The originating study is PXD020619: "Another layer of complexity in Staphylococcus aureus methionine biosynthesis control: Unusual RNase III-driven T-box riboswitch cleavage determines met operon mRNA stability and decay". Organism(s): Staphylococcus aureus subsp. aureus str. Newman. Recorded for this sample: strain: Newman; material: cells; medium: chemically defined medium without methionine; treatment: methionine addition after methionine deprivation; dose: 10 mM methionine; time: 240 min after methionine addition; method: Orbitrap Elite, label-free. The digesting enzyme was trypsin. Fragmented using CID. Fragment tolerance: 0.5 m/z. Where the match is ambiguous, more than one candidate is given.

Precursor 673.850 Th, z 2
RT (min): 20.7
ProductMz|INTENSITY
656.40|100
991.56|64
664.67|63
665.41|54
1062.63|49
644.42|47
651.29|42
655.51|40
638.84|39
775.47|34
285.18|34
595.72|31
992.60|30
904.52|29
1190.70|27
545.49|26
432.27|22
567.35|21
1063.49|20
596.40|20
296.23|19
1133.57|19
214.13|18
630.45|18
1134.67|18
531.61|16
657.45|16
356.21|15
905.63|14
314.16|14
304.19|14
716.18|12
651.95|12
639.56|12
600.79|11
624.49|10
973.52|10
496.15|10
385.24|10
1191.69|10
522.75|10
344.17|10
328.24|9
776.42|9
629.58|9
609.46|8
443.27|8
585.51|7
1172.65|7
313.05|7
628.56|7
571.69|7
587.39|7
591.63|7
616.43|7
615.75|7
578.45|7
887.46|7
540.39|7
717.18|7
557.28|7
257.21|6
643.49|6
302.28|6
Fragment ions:
- b2, 214.13
- a3, 257.21
- b3, 285.18
- y2, 304.19
- a4, 328.24
- b4, 356.21
- y3, 432.27
- b5, 443.27
- y4, 545.49
- y10^2+, 567.35
- y11^2+, 595.72
- y5-H2O, 656.40
- y5-H2O 13C, 657.45
- p-H2O^2+, 664.67
- y6, 775.47
- y6 13C, 776.42
- y7, 904.52
- y7 13C, 905.63
- y8-H2O, 973.52
- y8, 991.56
- y8 13C, 992.60
- y9, 1062.63
- y9 13C, 1063.49
- y10, 1133.57
- y11, 1190.70
- y11 13C, 1191.69
Proposed sequence: [Carbamidomethyl]-VGAASETELKER, 0.85
Molecular formula: C55H95N17O22
Calculated monoisotopic mass: 1345.6838 Da
Share of listed intensity explained: 56%
Bonds covered: 9 of 11
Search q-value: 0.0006
Protein match: Chaperonin GroEL (groEL, A6QIM7)
Organism: Staphylococcus aureus
Precursor neutral mass: 1345.685 Da